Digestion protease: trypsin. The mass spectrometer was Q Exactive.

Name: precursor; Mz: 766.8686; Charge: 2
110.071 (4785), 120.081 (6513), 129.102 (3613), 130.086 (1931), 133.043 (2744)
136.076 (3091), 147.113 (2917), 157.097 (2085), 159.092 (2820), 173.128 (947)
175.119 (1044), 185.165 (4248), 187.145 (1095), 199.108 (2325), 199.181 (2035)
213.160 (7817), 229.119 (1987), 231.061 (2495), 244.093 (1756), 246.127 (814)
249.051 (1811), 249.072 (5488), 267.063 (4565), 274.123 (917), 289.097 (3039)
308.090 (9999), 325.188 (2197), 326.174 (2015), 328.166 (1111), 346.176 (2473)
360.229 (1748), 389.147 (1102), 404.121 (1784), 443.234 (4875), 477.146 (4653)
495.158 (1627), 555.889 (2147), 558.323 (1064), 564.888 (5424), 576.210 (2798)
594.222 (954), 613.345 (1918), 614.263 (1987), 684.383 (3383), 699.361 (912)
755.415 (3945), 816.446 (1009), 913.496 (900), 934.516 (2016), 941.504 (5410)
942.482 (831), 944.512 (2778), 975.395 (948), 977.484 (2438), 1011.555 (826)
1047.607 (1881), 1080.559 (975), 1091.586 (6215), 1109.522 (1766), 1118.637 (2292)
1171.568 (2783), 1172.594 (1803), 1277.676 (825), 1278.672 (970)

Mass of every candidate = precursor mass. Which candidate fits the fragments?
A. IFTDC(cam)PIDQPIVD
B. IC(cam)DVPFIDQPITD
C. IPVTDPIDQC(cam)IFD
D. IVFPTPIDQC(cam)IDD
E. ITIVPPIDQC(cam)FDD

D (IVFPTPIDQC(cam)IDD).

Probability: 99%
Marked peaks: 213.16 is b2, 120.08 is F immonium, 249.07 is y2, 185.17 is a2, 1171.57 is b10, 133.04 is C(cam) immonium, 231.06 is y2-H2O, 346.18 is int. FPT, 326.17 is int. PID, 614.26 is int. PIDQC(cam), 404.12 is int. DQC(cam), 360.23 is b3, 328.17 is int. FPT-H2O, 389.15 is int. C(cam)ID, 558.32 is b5, 975.40 is y8, 1011.56 is b9